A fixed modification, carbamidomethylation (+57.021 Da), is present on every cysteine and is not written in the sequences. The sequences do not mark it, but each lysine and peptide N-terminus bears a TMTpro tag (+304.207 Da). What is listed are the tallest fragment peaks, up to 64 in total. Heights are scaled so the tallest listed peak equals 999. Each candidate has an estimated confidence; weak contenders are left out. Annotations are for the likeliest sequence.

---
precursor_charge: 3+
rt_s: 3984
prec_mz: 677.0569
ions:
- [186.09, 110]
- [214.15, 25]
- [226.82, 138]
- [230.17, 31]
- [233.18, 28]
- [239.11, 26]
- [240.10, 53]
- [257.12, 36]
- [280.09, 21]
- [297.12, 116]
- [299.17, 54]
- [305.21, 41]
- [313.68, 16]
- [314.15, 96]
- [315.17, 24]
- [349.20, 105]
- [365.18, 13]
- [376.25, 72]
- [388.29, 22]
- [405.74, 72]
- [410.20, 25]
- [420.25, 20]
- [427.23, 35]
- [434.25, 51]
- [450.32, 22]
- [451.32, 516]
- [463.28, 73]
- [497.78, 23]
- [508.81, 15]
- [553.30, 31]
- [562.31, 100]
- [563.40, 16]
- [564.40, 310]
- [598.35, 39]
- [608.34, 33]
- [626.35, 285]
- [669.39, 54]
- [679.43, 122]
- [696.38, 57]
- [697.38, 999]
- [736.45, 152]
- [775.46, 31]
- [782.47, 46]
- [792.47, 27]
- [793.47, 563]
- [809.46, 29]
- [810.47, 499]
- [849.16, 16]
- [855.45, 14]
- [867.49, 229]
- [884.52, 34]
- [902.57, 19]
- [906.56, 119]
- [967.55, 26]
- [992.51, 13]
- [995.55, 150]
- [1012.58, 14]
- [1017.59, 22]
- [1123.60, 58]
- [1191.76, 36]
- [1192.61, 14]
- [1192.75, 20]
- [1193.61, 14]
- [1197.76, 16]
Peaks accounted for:
451.32 → y1 +K
564.40 → y2 +L
679.43 → y3 +N[+0.9840]
736.45 → y4 +G
793.47 → y5 +G
906.56 → y6 +I
376.25 → b1 +A
463.28 → b2 +S
626.35 → b3 +Y
697.38 → b4 +A
810.47 → b5 +I
867.49 → b6 +G
995.55 → b7 +Q
1123.60 → b8 +Q
1017.59 → y7-NH3
608.34 → b3-H2O
598.35 → a3
669.39 → a4
782.47 → a5
967.55 → a7
186.09 → int. GQ
257.12 → int. QQ
299.17 → int. IGQ
314.15 → int. GQQ
427.23 → int. IGQQ
305.21 → cleaved tag
Putative IDs: {"ASYAIGQQIGGN[+0.9840]LK": "firm, 99%"}
Modified residues: deamidation on N12
Chemical formula: C78[13C]14H151N19[15N]4O27
Calculated monoisotopic mass: 2028.1501 Da
Share of listed intensity explained: 78%
Species: Bdellovibrio bacteriovorus
Residues the ladder does not order: none

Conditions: Enzymatic digestion was performed using trypsin. The instrument used was Orbitrap Fusion Lumos.